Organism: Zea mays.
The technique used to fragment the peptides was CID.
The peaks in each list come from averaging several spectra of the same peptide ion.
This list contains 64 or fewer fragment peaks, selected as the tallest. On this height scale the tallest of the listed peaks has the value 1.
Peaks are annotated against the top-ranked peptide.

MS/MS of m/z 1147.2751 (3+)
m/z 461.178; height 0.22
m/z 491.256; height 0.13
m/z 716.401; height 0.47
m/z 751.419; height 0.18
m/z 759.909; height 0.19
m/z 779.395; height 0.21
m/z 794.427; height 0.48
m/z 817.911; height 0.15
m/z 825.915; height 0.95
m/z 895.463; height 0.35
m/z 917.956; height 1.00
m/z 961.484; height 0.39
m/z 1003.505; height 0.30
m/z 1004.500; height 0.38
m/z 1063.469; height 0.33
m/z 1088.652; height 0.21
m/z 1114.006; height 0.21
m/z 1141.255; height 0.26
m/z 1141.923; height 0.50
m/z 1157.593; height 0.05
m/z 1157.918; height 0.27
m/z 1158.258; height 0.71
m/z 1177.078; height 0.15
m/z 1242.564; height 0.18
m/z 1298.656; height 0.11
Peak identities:
ion	m/z
y4	491.256
y15++	825.915
y17++	917.956
y9	1003.505
y9 isotope	1004.500
b11	1088.652
precursor-H2O+++	1141.255
First choice: LPVAPLADVLVSANASSPSPPVEPQPQVSTGTWK
Confidence: about even